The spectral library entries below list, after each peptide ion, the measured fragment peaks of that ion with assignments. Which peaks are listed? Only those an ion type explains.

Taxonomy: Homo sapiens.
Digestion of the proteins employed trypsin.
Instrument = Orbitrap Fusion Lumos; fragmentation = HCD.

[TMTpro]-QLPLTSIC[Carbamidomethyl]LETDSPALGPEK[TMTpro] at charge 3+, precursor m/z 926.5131
```text
734.436(100) = y4
451.319(78) = y1
677.414(77) = y3
546.356(53) = b2
433.272(29) = b1
1015.607(28) = y7
1058.653(23) = b7 iso1
1057.654(22) = b7
847.518(21) = y5
756.492(19) = b4
305.214(18) = tag ion
857.540(17) = b5
1217.681(17) = b8
508.309(14) = y7++
944.572(13) = b6
1040.646(10) = b7-H2O iso1
1039.645(10) = b7-H2O
339.211(10) = y3++
529.324(9) = b2-NH3
403.163(9) = int. C[Carbamidomethyl]LE
580.361(8) = y2
1102.639(7) = y8
256.128(7) = int. SPA
1330.768(7) = b9
282.180(6) = int. PAL
```
Assignment confidence: 98%

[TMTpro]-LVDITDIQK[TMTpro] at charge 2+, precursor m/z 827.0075
```text
632.393(100) = b3
418.298(97) = b1
451.319(78) = y1
1021.620(57) = y6
1235.714(54) = y8
846.524(50) = b5
305.214(47) = tag ion
390.303(40) = a1
745.477(39) = b4
908.536(38) = y5
807.489(37) = y4
1136.646(37) = y7
517.366(33) = b2
1202.692(30) = b8
818.001(21) = p-H2O++
562.352(7) = y2-NH3
717.483(6) = a4
1217.701(5) = y8-H2O
```
Assignment confidence: 98%

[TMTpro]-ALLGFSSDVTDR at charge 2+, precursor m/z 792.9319
```text
490.261(100) = y4
175.119(89) = y1
376.251(73) = b1
1095.600(70) = b8
489.335(62) = b2
983.442(59) = y9
1209.609(59) = y11
305.214(57) = tag ion
602.419(51) = b3
1096.523(45) = y10
783.925(39) = p-H2O++
1410.739(37) = b11
806.510(26) = b5
659.441(20) = b4
348.256(19) = a1
1194.667(18) = b9
779.351(15) = y7
120.081(15) = imm F
273.119(13) = y2-NH3
926.419(10) = y8
```
Assignment confidence: 99%